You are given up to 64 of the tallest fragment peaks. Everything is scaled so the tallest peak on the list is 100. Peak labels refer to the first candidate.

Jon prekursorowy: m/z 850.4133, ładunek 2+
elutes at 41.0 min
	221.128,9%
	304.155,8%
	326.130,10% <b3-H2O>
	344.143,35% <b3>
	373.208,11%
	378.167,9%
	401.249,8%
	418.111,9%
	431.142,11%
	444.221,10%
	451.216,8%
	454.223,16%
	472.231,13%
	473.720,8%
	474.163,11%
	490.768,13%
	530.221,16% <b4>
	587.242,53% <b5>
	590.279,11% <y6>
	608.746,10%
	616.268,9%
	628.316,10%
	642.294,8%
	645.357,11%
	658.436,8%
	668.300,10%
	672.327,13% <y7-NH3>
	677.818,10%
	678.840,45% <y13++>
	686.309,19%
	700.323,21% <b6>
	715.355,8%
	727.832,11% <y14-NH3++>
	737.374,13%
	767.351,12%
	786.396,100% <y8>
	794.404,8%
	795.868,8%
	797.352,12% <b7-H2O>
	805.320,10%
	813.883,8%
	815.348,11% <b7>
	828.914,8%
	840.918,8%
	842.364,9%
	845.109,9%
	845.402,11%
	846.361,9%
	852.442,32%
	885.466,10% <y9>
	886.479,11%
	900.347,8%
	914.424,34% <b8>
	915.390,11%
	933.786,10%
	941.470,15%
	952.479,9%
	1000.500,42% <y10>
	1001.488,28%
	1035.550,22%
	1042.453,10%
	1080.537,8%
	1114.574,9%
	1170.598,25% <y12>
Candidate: DLDWGIDVPVEGAEGK
Certainty: 0.90
Competing matches: none close
Theoretical neutral mass: 1698.8101 Da
Precursor mass error: +1.2 ppm
Share of listed intensity explained: 46%
Bond coverage: 7 of 15

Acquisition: Taxonomy: Flavobacterium sp. F52. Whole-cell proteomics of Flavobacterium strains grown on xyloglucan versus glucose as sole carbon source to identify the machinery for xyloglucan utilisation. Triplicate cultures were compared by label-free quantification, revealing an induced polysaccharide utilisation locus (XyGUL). Sample conditions: material: whole cells; medium: minimal A medium with glucose. The proteins were cleaved with trypsin. Which instrument? Orbitrap Fusion.